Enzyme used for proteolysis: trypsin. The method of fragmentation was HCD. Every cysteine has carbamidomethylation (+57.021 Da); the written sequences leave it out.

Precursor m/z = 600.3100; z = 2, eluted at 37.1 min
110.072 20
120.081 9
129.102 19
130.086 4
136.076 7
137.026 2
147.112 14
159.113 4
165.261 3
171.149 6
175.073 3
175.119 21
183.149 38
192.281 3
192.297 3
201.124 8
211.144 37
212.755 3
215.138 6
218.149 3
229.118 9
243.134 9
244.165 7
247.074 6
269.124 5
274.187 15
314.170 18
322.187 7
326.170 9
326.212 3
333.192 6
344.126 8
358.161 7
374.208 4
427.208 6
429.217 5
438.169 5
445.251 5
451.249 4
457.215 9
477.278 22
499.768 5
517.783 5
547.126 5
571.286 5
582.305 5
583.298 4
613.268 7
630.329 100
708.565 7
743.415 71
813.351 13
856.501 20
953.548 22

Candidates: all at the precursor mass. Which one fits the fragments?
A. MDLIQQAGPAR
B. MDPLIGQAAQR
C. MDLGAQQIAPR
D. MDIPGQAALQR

The answer is B. The matched b and y ions number 4 for A, 11 for B, 4 for C and 6 for D.

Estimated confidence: 0.90
Labelled peaks: 175.119 (y1), 183.149 (PL-CO internal), 211.144 (PL internal), 247.074 (b2), 326.170 (DPL internal), 344.126 (b3), 374.208 (y3), 429.217 (a4), 445.251 (y4), 457.215 (b4), 477.278 (y9 2+), 630.329 (y6), 743.415 (y7), 856.501 (y8), 953.548 (y9)